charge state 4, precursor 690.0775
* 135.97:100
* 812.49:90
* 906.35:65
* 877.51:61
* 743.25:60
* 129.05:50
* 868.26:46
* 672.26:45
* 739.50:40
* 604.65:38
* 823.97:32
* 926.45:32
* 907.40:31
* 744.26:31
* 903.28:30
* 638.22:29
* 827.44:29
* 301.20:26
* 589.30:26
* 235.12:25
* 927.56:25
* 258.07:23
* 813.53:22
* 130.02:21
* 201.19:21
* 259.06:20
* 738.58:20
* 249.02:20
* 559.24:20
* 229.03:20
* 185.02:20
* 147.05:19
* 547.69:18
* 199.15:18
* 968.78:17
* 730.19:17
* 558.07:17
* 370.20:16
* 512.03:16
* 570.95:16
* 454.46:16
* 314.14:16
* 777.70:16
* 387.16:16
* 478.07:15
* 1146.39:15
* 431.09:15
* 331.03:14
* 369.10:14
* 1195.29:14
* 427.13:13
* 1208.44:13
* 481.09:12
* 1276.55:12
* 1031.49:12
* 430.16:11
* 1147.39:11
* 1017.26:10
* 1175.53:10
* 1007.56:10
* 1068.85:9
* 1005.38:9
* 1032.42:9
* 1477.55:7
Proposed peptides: {"DGSNKGIAYVEFSNEDEANKALEEK": "secure, 99%"}
Elemental formula: C117H181N31O46
Mass error: +1.2 ppm
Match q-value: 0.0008
Precursor neutral mass: 2756.281 Da
Order not fixed by the main ion series: D1-G6, F12-N14, E17-K20, A21-E24
Ion assignments: y1-H2O at 129.05; Imm-Y at 135.97; y1 at 147.05; y2-H2O at 258.07; y3-H2O at 387.16; b6 at 559.24; y5 at 589.30; y11 2+ at 638.22; b7 at 672.26; b8 at 743.25; b8 isotope at 744.26; y14 2+ at 812.49; b9 at 906.35; b9 isotope at 907.40; y16 2+ at 926.45; b10 at 1005.38; y9 at 1031.49; y9 isotope at 1032.42; y10 at 1146.39; y10 isotope at 1147.39

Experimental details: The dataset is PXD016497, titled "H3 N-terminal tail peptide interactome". Sample: Xenopus laevis. Sample details: material: egg extract; extract: biotinylated H3.3 N-terminal tail peptide pull-down, streptavidin beads. Proteins were digested with trypsin. Data were collected with HCD fragmentation on Orbitrap Fusion. Expect fragment mass errors of up to 0.5 m/z.